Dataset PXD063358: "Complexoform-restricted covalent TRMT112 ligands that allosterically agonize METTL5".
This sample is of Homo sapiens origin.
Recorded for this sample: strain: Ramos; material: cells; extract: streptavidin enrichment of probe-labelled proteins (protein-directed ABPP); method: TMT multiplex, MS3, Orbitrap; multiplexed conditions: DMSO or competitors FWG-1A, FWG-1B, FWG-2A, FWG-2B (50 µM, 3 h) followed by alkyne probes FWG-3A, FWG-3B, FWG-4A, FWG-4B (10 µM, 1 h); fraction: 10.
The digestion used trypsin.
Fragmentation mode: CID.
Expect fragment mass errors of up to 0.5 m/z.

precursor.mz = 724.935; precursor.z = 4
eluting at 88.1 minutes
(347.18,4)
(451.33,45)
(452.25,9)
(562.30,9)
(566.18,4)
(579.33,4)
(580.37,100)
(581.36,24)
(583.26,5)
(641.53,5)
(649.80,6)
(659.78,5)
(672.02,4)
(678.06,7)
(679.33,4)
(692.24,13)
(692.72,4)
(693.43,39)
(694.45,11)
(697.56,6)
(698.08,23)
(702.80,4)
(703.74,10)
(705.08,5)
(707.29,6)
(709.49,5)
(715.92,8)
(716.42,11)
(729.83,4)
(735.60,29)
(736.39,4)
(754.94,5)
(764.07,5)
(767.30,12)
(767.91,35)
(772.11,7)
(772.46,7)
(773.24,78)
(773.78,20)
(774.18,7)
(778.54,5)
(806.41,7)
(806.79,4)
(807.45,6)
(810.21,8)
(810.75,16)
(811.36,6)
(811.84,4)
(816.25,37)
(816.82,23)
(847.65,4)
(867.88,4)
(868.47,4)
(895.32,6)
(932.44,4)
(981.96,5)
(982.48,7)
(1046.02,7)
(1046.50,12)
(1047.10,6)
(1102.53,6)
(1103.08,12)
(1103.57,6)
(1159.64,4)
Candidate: NVQQIGILK[TMTpro]PHPAYVQLLEK[TMTpro]
How sure: 0.99
Monoisotopic mass: 2895.7195 Da; From protein: DNA-directed RNA polymerase, mitochondrial (POLRMT, O00411); Protein's organism: Homo sapiens; Neutral mass: 2895.711 Da; Order not fixed by the main ion series: N1-I5, G6-H11, P12-Q16
Matched peaks:
y1	451.33
y2	580.37
y3	693.43
b5	583.26
b11++	767.30
b16++	1046.50
b16+++	698.08
b17++	1103.08
b18+++	773.24
b17+++ or b7-H2O	735.60
y16+++ or b19-H2O+++	810.21
y2 isotope	581.36
y3 isotope	694.45